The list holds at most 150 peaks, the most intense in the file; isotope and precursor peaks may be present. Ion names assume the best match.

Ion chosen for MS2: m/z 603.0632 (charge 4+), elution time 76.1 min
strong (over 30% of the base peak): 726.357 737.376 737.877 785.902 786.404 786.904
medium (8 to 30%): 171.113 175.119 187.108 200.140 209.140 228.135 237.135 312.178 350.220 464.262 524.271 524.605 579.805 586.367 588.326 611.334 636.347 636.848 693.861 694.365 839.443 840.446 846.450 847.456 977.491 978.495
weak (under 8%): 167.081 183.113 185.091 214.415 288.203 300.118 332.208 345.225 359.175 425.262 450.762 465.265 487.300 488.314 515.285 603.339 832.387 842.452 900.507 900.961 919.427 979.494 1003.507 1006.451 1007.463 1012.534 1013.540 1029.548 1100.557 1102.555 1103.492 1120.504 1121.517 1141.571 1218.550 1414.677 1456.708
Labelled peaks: 175.119 (y_1 +R), 345.225 (y_3 +IG), 450.762 (y_7^2), 515.285 (y_8^2 +E), 579.805 (y_9^2 +E), 636.347 (y_10^2 +I), 693.861 (y_11^2 +D), 737.376 (y_12^2 +S), 785.902 (y_13^2 +P), 524.271 (y_13^3), 842.452 (y_14^2 +L), 237.135 (b_2 +HV), 350.220 (b_3 +I), 464.262 (b_4 +N), 611.334 (b_5 +F), 726.357 (b_6 +D), 839.443 (b_7 +L), 1012.534 (y_8-NH3), 1141.571 (y_9-NH3), 1456.708 (y_12-NH3), 332.208 (b_3-H2O), 209.140 (a_2), 167.081 (int(PS-H2O)), 171.113 (int(IG)), 185.091 (int(PS)), 300.118 (int(PSD)), 465.265 (b_4 isotope), 524.605 (y_13^3 isotope), 636.848 (y_10^2 isotope), 694.365 (y_11^2 isotope), 737.877 (y_12^2 isotope), 786.404 (y_13^2 isotope), 786.904 (y_13^2 2nd isotope), 840.446 (b_7 isotope), 1013.540 (y_8-NH3 isotope)
Call: HVINFDLPSDIEEYVHRIGR
Assignment confidence: very high
Mods: none | Calculated mass: 2408.2237 Da | Matched intensity: 73% | Backbone bonds with an ion: 14 of 19 | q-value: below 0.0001 | Observed mass: 2408.224 Da | Residues whose order the peaks leave open: H1-V2, Y14-R17, I18-G19
Probable co-eluting peptide: NLMEMVAQLR (2+), giving 228.135 (b_2), 288.203 (y_2), 359.175 (b_3), 487.300 (y_4), 586.367 (y_5), 846.450 (y_7), 977.491 (y_8)

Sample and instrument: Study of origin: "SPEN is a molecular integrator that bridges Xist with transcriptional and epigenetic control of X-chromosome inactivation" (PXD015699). Material from Mus musculus was analysed. Sample details: material: nuclear extract; extract: GFP-trap immunoprecipitate. enzyme=trypsin. The fragmentation method was HCD, and the measurements were made on Q Exactive HF-X.